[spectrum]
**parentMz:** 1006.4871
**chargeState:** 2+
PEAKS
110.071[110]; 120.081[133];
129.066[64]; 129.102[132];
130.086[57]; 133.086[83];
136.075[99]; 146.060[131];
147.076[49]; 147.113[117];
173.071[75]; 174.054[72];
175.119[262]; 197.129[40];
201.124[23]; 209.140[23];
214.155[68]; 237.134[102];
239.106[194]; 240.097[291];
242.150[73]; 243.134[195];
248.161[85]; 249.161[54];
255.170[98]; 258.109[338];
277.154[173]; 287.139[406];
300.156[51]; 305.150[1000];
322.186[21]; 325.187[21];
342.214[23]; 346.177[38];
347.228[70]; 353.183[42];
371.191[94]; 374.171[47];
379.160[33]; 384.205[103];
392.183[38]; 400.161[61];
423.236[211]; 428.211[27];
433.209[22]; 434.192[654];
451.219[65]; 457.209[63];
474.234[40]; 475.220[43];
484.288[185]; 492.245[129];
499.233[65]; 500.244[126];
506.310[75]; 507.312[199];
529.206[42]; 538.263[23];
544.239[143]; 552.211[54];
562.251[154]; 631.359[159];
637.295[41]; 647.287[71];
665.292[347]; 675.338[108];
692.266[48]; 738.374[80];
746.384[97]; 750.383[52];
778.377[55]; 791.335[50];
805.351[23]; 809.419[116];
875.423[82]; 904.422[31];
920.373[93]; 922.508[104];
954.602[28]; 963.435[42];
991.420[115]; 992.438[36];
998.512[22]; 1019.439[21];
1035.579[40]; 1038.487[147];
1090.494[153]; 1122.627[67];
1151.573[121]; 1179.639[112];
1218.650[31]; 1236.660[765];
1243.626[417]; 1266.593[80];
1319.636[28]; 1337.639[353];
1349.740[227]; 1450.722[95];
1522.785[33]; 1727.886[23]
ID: (+27.99)-YLEQIADLYEDFHVTK
Est. probability: 85%
Mods: formylation on the N-terminus; Elemental formula: C93H134N20O30; Mass error: +1.1 ppm; Matched intensity: 43%; Backbone bonds with an ion: 13 of 15; Measured neutral mass: 2010.960 Da; Order not fixed by the main ion series: Y1-L2, A6-D7
Assigned peaks: Imm-H 110.071, Imm-F 120.081, y1-H2O 129.102, y1-NH3 130.086, Imm-Y 136.075, y1 147.113, y2 248.161, a2 277.154, b2-H2O 287.139, IAD internal 300.156, b2 305.150, y3 347.228, LEQ-H2O internal 353.183, LEQ internal 371.191, FHV internal 384.205, DLY internal 392.183, DFH internal 400.161, QIAD internal 428.211, b3 434.192, y4 484.288, DFHV internal 499.233, EDFH internal 529.206, b4-H2O 544.239, b4 562.251, y5 631.359, b5 675.338, y7 875.423, y8 1038.487, y9 1151.573, b10 1266.593, y11-H2O 1319.636, y11 1337.639, y12 1450.722

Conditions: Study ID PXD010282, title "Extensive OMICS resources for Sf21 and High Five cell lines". Organisms in this study: Spodoptera frugiperda and Trichoplusia ni. Sample details: strain: Sf21; material: cells; extract: tryptic peptides, high pH reversed-phase prefractionated; method: MaxQuant Andromeda peak list, HCD FTMS. Enzymatic digestion was performed using trypsin. The peak lists were processed by MaxQuant, which moves fragments of known charge to their 1+ m/z.